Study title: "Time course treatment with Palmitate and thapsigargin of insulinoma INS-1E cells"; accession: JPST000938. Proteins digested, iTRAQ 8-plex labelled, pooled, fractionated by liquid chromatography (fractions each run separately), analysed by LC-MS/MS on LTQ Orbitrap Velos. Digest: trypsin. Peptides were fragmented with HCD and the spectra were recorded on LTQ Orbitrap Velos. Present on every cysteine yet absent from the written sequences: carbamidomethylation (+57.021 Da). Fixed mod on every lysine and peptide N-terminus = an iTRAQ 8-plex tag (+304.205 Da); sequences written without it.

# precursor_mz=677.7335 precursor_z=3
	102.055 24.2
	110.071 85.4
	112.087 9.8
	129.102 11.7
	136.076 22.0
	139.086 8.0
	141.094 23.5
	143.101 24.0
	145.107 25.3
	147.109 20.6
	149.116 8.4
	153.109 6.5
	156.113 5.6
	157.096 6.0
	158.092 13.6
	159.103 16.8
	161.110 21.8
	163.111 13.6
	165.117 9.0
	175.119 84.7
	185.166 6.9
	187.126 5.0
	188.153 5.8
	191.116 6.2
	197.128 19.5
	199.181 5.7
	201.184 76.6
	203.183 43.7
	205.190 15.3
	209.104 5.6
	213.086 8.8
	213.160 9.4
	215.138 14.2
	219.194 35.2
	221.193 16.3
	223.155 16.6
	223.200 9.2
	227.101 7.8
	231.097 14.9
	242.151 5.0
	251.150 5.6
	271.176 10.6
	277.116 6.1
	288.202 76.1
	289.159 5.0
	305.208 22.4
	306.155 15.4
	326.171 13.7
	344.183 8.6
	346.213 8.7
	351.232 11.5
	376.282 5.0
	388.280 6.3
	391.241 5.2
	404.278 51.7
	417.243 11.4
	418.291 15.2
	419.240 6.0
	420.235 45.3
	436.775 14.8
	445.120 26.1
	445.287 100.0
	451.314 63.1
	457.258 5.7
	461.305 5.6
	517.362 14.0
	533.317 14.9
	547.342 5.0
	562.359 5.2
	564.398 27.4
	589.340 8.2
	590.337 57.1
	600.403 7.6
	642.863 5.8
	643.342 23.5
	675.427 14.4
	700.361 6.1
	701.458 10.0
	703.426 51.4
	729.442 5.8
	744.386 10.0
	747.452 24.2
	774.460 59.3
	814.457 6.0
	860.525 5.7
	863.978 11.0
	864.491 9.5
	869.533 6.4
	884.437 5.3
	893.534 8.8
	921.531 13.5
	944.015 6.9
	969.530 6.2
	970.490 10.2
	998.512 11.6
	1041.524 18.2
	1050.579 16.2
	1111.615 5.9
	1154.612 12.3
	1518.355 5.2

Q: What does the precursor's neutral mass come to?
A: The neutral mass is 2030.179 Da, from (m/z − 1.00728) × 3.

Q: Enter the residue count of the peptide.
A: Its length is 15 residues.

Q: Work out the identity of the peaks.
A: 175.119: y1 +R; 288.202: y2 +L; 417.243: y3 +E; 643.342: y5 +PE; 744.386: y6 +T; 642.863: y11 2+; 814.457: y14 2+ +LTE; 404.278: b1 +V; 517.362: b2 +L; 747.452: b4 +TE; 860.525: b5 +I; 158.092: y1-NH3; 271.176: y2-NH3; 970.490: y8-NH3; 1041.524: y9-NH3; 1154.612: y10-NH3; 600.403: b3-H2O; 729.442: b4-H2O; 863.978: b13-NH3 2+; 376.282: a1; 326.171: int(LTE-H2O); 344.183: int(LTE); 457.258: int(LTEI); 102.055: immonium E; 112.087: immonium R-NH3; 305.208: intact tag; 864.491: b13-NH3 2+ isotope

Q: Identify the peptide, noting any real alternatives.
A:
1. VLTEIIASRTPEELR, 0.99

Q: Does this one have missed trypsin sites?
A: The enzyme failed to cut after R9, giving a count of 1.

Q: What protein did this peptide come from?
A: Annexin A5 (Anxa5, P14668, Rattus norvegicus), residues 107 to 121.